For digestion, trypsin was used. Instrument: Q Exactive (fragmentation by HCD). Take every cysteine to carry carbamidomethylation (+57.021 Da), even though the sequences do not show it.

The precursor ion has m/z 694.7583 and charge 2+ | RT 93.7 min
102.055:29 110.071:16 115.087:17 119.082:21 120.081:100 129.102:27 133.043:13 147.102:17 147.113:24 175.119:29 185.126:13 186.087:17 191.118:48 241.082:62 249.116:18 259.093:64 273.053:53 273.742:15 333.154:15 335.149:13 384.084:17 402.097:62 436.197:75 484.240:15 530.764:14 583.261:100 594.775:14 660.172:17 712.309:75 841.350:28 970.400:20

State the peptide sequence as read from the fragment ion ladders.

From precursor m/z 694.7583 and charge 2+, the neutral mass comes to 1387.502 Da.

y series from the C-terminal end, starting value H2O + H+ (19.018):
y1 175.119: +156.101 = R
y2 335.149: +160.030 = C(+57.02)
y3 436.197: +101.048 = T
y4 583.261: +147.064 = F
y5 712.309: +129.048 = E
y6 841.350: +129.041 = E
y7 970.400: +129.050 = E
Gap between the last y ion and the whole peptide (MH+): 418.11 = a gap, not read here

From these steps alone: (418.11 Da)EEEFTCR.

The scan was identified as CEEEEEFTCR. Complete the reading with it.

- C[+57.0215]EE: calculated 418.116, observed 418.11
Peptide mass: 1387.502 Da (calculated).

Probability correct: 99%
Peak assignments: 102.055: E immonium, 120.081: F immonium, 133.043: a(1), 175.119: y(1), 241.082: EE-18 internal, 259.093: EE internal, 335.149: y(2), 436.197: y(3), 583.261: y(4), 712.309: y(5), 841.350: y(6), 970.400: y(7)